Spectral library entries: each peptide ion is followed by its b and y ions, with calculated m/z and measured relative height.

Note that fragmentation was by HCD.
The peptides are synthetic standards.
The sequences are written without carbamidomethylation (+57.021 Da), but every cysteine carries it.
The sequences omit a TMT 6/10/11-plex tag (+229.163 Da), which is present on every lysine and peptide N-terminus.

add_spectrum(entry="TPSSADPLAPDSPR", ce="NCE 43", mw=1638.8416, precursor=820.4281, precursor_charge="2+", data=[(175.119, 300, "y1"), (272.172, 220, "y2"), (331.218, 450, "b1"), (359.204, 819, "y3"), (474.231, 20, "y4"), (515.303, 50, "b3"), (563.280, 10, "y11 2+"), (571.283, 140, "y5"), (602.335, 60, "b4"), (642.321, 70, "y6"), (673.372, 50, "b5"), (755.405, 20, "y7"), (788.399, 350, "b6"), (852.457, 999, "y8"), (885.452, 20, "b7"), (998.536, 30, "b8"), (1309.638, 30, "y13")])

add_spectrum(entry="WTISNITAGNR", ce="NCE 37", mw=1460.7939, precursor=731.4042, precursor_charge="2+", data=[(175.119, 749, "y1"), (346.183, 50, "y3"), (416.250, 400, "b1"), (417.220, 130, "y4"), (517.297, 519, "b2"), (518.268, 160, "y5"), (630.381, 320, "b3"), (631.352, 140, "y6"), (745.395, 140, "y7"), (831.456, 749, "b5"), (832.427, 659, "y8"), (944.540, 330, "b6"), (945.511, 509, "y9"), (1045.588, 260, "b7"), (1046.559, 999, "y10"), (1116.625, 80, "b8"), (1173.646, 80, "b9"), (1287.689, 360, "b10")])

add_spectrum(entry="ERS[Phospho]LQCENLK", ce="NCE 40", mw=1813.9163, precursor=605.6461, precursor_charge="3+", data=[(258.161, 220, "b2 2+"), (341.660, 180, "b3 2+"), (359.213, 120, "b1"), (376.276, 999, "y1"), (462.231, 140, "b5 2+"), (489.360, 340, "y2"), (515.314, 50, "b2"), (567.313, 470, "y7 2+"), (603.403, 430, "y3"), (606.768, 30, "b7 2+"), (663.789, 50, "b8 2+"), (732.445, 150, "y4"), (892.476, 210, "y5"), (1020.535, 40, "y6"), (1133.619, 40, "y7")])